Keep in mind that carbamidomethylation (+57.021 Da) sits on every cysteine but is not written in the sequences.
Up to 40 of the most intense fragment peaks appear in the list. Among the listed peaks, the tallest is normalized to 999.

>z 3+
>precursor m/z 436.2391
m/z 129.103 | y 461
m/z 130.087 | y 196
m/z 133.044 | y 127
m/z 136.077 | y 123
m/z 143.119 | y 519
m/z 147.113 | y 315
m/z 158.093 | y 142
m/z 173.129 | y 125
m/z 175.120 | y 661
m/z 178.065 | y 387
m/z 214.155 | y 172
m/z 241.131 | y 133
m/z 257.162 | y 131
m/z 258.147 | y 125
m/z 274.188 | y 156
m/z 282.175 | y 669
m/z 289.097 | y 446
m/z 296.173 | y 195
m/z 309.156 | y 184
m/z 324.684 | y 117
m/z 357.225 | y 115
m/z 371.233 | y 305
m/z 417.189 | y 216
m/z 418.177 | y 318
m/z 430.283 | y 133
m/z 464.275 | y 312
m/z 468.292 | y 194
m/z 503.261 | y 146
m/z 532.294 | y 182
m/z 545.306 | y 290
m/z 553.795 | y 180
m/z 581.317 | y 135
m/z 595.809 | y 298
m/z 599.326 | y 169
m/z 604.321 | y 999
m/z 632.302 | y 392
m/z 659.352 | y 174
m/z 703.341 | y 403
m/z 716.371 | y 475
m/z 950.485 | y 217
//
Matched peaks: 175.120: y1 +R | 274.188: y2 +V | 430.283: y4 +GV | 545.306: y5 +S(fo) | 659.352: y6 +N | 716.371: y7 +G | 950.485: y9 +PH | 553.795: y10^2 +R | 604.321: y11^2 +T | 357.225: b3 +VTR | 296.173: b5^2 +PH | 324.684: b6^2 +G | 158.093: y1-17 | 257.162: y2-17 | 595.809: y11-17^2 | 173.129: a2
Suggested sequence: VTRPHGNS(fo)GVVR, probability 0.90
Mods: formylation on S8
Elemental formula: C54H91N21O17
Theoretical neutral mass: 1305.6902 Da
Precursor error: +4.0 ppm
Intensity explained: 40%
Order taken from the database: P4-H5, G9-V10

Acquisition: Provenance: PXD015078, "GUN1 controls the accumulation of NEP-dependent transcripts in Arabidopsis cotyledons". Species sampled: Arabidopsis thaliana. Proteins were subjected to digestion with trypsin. Data were collected on Q Exactive.